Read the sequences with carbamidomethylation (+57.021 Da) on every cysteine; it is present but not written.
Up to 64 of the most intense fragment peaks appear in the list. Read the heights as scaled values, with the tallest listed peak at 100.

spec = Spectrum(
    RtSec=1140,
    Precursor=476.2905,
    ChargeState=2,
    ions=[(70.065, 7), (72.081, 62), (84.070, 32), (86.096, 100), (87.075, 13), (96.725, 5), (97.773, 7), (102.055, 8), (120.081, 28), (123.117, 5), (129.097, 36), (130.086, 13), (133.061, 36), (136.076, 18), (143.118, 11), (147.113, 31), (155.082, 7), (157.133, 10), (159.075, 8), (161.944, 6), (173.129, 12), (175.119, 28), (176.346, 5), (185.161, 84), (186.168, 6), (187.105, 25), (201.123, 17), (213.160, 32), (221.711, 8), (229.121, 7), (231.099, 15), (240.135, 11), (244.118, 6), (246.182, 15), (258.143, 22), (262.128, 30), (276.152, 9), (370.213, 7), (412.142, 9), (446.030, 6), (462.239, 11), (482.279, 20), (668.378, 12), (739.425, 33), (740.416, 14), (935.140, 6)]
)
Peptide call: VLASVGHIR - very strong
Elemental formula: C42H74N14O11
Calculated monoisotopic mass: 950.5661 Da
Error: +0.3 ppm
Matched intensity: 36%
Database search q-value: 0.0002
Order not shown by the fragments: V1-L2, S4-V5, G6-I8
Fragment matches:
m/z 175.119: y1
m/z 482.279: y4
m/z 668.378: y6
m/z 739.425: y7
m/z 370.213: y7++
m/z 213.160: b2
m/z 240.135: internal-ASV-H2O
m/z 258.143: internal-ASV
m/z 72.081: imm(V)
m/z 86.096: imm(L/I)

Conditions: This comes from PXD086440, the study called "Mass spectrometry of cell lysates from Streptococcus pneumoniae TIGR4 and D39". Species in the dataset: Streptococcus pneumoniae TIGR4 and Streptococcus pneumoniae D39. Cell lysates of Streptococcus pneumoniae strains TIGR4, a TIGR4 prp deletion mutant and D39 were fractionated by size-exclusion chromatography to identify an unknown protease. Protein bands from SDS-PAGE of the collected fractions were excised and identified by LC-MS/MS. Recorded for this sample: strain: TIGR4; genotype: wild type; material: cell lysate; extract: size-exclusion fractions 4-5, >10 kDa, SDS-PAGE band. Digestion enzyme: trypsin. Instrument: Q Exactive HF.